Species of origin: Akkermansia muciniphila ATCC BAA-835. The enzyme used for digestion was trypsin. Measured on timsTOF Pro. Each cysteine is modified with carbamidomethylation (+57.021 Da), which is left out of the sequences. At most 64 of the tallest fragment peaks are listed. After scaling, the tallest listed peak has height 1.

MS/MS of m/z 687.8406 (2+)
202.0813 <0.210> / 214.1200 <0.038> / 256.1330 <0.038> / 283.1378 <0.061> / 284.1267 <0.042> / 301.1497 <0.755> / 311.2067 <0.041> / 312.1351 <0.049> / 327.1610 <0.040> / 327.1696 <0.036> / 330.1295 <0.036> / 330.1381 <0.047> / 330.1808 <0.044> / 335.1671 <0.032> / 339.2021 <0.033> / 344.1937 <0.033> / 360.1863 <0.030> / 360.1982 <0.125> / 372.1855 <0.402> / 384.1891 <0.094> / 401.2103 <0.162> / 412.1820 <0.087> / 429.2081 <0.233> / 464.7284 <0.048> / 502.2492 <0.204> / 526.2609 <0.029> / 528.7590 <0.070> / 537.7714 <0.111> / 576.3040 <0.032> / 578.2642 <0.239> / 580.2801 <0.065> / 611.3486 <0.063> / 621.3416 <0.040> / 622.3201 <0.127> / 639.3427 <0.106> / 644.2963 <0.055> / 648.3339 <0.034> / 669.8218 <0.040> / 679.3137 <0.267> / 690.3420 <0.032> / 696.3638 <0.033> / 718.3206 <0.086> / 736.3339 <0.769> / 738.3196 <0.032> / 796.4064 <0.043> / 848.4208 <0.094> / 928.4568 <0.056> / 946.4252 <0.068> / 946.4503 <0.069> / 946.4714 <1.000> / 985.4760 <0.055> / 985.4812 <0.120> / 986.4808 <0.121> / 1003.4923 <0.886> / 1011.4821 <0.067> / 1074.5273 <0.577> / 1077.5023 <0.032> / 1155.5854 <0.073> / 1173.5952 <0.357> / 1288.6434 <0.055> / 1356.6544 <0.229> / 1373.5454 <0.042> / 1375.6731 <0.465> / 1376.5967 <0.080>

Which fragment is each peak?
b2 202.0813
b3-H2O 283.1378
b3 301.1497
internal-AGPL 339.2021
a4 344.1937
y3 360.1982
b4 372.1855
a5 401.2103
b5-NH3 412.1820
b5 429.2081
y8-H2O(2+) 464.7284
y9(2+) 502.2492
b6 526.2609
y10-H2O(2+) 528.7590
y10(2+) 537.7714
y4 578.2642
a7 611.3486
b7-NH3 622.3201
b7 639.3427
y5 679.3137
b8 696.3638
y6-H2O 718.3206
y6 736.3339
y8-H2O 928.4568
y8 946.4714
y9-H2O 985.4812
y9-H2O M+1 986.4808
y9 1003.4923
y10 1074.5273
y11-H2O 1155.5854
y11 1173.5952

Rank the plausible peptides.
* SNVAGPLGTW[+31.9898]NAR	highly likely, 90%

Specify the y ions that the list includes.
y3, y4, y5, y6, y8, y9, y10 and y11.

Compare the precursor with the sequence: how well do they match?
Calculated m/z: 687.8417; error: -1.5 ppm.

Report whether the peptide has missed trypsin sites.
Zero.